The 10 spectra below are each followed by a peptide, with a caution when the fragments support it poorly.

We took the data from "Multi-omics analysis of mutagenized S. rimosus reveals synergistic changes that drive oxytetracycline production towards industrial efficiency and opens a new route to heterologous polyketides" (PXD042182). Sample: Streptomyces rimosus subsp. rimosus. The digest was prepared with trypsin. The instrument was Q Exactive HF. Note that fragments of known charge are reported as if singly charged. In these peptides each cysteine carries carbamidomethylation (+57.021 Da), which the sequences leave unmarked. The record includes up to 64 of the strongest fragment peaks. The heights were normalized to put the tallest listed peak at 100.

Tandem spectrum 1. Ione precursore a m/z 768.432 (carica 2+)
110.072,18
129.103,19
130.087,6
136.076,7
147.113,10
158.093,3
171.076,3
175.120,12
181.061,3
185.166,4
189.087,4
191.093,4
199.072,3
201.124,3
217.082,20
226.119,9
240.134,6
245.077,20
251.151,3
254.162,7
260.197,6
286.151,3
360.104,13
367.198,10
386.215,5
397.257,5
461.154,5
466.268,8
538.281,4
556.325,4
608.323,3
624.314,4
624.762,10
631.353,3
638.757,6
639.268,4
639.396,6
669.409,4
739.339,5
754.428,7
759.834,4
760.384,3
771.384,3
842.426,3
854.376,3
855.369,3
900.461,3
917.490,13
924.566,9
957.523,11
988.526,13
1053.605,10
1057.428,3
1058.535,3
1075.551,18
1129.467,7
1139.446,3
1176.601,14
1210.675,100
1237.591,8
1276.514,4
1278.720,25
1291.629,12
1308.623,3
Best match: EKPQEGVVLAVGPGR
Conf.: 90%
Mods: none; Calculated monoisotopic mass: 1534.8467 Da
Fragment matches: y13 1278.720, y1 175.120, y11 1053.605, y10 924.566, b2-H2O 240.134, y4 386.215, y6 556.325, y7 669.409, y1-NH3 158.093, y13-NH3++ 631.353

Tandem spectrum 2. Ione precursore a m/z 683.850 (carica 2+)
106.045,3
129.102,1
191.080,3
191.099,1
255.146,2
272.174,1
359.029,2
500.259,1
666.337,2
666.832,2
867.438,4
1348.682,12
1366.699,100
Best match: QTGGRPAGGGQQPR
Conf.: 60%
Fragment matches: precursor 1366.699, y9 867.438, y2-NH3 255.146, b5 500.259, y2 272.174

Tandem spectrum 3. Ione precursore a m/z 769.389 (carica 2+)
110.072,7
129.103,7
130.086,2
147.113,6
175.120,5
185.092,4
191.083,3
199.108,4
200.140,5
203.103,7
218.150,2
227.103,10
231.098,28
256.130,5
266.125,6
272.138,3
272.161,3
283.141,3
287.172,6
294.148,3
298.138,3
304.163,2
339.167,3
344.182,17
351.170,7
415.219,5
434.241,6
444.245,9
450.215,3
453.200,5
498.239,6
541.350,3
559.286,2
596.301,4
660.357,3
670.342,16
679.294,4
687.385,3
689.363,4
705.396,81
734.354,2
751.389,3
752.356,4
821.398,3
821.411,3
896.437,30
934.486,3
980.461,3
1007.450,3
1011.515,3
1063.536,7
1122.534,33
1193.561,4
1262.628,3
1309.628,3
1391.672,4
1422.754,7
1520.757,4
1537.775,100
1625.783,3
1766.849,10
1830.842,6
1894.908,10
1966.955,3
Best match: DRPALHMIEQAEK
Conf.: 90%
Mods: none; Calculated monoisotopic mass: 1536.7719 Da
Fragment matches: precursor 1537.775, y1-H2O 129.103, y12 1422.754, b9 1063.536, imm. H 110.072, y1 147.113, b10++ 596.301, b12 1391.672, b11 1262.628, b8 934.486, b7 821.411, b2 272.138, y1-NH3 130.086

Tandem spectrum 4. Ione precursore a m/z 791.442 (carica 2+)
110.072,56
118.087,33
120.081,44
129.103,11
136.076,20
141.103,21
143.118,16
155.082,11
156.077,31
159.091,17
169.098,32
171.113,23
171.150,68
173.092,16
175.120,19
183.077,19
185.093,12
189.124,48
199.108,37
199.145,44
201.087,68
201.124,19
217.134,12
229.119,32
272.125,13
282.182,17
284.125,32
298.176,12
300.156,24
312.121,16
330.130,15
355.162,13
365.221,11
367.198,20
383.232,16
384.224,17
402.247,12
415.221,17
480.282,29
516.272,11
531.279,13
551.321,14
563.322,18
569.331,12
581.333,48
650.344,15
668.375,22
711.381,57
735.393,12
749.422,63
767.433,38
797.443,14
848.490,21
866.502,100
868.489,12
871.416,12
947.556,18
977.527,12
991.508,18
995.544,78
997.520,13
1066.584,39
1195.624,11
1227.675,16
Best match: VVPTPALTSVVEAEAV
Conf.: 90%
Mods: none; Calculated monoisotopic mass: 1580.8661 Da
Fragment matches: b9 866.502, a2 171.150, int(PTPALT) 581.333, y2 189.124, b2 199.145, y1 118.087, int(PTPAL) 480.282, y3-H2O 300.156, y2-H2O 171.113, b9-H2O 848.490, int(PTPA) 367.198, b10-H2O 947.556, int(SVVE) 415.221, int(PAL) 282.182, int(TPAL) 383.232, int(EAE-H2O) 312.121, int(EAE) 330.130, int(AEA) 272.125, int(VPT) 298.176, int(PALTSV) 569.331

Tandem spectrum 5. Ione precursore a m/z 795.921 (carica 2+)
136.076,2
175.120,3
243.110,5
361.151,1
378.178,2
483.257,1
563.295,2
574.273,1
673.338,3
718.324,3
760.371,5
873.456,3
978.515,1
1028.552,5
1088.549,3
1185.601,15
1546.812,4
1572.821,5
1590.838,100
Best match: FGTTRPAAGTGAGTGLR
Conf.: 60%
Fragment matches: precursor 1590.838, y12 1028.552, b12 1088.549, y1 175.120, b5 563.295

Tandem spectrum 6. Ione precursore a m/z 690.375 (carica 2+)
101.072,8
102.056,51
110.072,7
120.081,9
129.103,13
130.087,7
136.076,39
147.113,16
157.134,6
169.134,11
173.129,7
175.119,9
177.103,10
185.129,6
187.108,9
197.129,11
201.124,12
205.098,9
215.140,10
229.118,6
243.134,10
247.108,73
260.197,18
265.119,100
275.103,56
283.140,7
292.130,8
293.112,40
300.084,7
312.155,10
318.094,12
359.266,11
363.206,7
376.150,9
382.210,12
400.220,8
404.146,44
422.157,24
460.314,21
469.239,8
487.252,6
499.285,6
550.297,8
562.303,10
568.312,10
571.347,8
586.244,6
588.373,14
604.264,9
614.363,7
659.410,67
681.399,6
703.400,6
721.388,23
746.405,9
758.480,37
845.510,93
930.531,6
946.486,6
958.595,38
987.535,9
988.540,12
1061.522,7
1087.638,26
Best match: EYELSVAQTVLK
Conf.: 99%
Mods: none; Calculated monoisotopic mass: 1378.7344 Da
Fragment matches: a2 265.119, y8 845.510, y6 659.410, b2-H2O 275.103, a1 102.056, b3-H2O 404.146, b2 293.112, imm. Y 136.076, y9 958.595, y7 758.480, y10 1087.638, b3 422.157, y4 460.314, y2 260.197, y1 147.113, y5 588.373, y1-H2O 129.103, int(LS) 201.124, y3 359.266, int(EL-CO) 215.140, int(EL) 243.134, b5-H2O 604.264, int(SV) 187.108, imm. Q 101.072, y5-NH3 571.347, int(VAQT) 400.220, y1-NH3 130.087, int(LS-CO) 173.129

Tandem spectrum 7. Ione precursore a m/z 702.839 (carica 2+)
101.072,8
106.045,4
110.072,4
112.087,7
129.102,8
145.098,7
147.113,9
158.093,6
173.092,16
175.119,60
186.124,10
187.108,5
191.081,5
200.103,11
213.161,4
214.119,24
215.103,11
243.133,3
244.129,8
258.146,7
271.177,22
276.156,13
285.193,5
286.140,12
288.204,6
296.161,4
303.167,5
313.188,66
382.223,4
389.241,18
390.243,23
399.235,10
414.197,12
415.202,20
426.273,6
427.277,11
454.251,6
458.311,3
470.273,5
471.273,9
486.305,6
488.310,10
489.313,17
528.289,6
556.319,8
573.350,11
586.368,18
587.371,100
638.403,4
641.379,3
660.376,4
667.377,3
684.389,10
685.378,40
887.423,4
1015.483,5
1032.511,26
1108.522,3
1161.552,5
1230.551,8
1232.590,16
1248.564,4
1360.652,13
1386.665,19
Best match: TAAEGASEDELRR
Conf.: 90%
Mods: none; Calculated monoisotopic mass: 1403.6641 Da
Fragment matches: y1 175.119, y9 1032.511, y11 1232.590, b2 173.092, y3-NH3 427.277, y4 573.350, int(ELR) 399.235, y4-NH3 556.319, b3 244.129, a2 145.098, imm. R-NH3 112.087, y1-NH3 158.093, y9-NH3 1015.483, y10 1161.552, y7-NH3 887.423

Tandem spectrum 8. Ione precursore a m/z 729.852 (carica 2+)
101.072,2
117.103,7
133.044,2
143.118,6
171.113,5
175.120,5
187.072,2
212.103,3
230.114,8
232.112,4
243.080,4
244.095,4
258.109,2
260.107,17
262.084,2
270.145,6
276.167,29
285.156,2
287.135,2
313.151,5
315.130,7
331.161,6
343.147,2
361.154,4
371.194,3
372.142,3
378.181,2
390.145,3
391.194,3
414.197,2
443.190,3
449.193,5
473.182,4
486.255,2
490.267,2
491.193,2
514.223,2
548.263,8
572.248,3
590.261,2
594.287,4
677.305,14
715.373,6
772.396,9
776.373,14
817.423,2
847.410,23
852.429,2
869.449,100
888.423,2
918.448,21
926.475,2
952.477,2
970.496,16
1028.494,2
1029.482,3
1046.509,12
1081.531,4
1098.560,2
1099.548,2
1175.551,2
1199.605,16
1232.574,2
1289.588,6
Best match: VCTQTPGPGAVDTR
Conf.: 99%
Mods: only the fixed ones; Calculated monoisotopic mass: 1457.6933 Da
Fragment matches: y9 869.449, y2 276.167, b2 260.107, y10 970.496, y12 1199.605, y8 772.396, int(TQ) 230.114, y7 715.373, int(TQT) 331.161, int(AV-CO) 143.118, y1 175.120, int(TQT-H2O) 313.151, int(AV) 171.113, y11-NH3 1081.531, b3 361.154, a2 232.112, int(CTQ) 390.145, int(GPG) 212.103, y3 391.194, b5-H2O 572.248, y9-NH3 852.429, y11 1098.560, imm. Q 101.072, y4 490.267, imm. C(cam) 133.044, b3-H2O 343.147, int(CTQT) 491.193, y10-H2O 952.477, b5 590.261, int(CT) 262.084

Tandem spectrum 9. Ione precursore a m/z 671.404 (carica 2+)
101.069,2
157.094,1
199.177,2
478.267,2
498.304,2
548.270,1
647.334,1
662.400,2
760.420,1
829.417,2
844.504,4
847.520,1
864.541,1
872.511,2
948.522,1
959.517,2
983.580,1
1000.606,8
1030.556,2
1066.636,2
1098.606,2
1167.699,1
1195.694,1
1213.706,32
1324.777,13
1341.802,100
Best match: LIDRPLRPSFK
Conf.: 90%
Mods: none; Calculated monoisotopic mass: 1340.7929 Da
Fragment matches: precursor 1341.802, y8 1000.606, y7 844.504, y9-NH3 1098.606, precursor-H2O++ 662.400, b4 498.304, y4 478.267, y8-NH3 983.580, b10 1195.694, b7 864.541, a10 1167.699, b7-NH3 847.520

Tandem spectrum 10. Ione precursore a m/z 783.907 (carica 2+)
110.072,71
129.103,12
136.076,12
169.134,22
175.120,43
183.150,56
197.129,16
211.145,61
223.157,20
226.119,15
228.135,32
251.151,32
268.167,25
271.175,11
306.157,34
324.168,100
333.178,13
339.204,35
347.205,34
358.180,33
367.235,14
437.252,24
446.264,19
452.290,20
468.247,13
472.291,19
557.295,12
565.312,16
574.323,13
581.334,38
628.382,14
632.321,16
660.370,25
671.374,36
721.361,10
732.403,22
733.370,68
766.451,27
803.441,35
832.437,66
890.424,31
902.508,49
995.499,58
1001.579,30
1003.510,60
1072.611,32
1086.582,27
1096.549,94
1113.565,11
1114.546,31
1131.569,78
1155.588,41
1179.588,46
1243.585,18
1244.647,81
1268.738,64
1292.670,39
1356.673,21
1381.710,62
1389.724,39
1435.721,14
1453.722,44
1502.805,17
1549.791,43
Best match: IPLM[+15.9949]TYVTCPTVR
Conf.: 99%
Mods: oxidation on M4; Calculated monoisotopic mass: 1565.7946 Da
Fragment matches: y9 1096.549, y6 733.370, y7 832.437, b2 211.145, y8 995.499, a2 183.150, y10-CH4SO 1179.588, y12 1453.722, y1 175.120, y12-CH4SO 1389.724, y11-CH4SO 1292.670, b6-CH4SO 671.374, y6-H2O++ 358.180, y11 1356.673, y4 472.291, y10 1243.585, y5 632.321, y12-H2O 1435.721, imm. Y 136.076, int(PLM[+15.9949]TYV) 721.361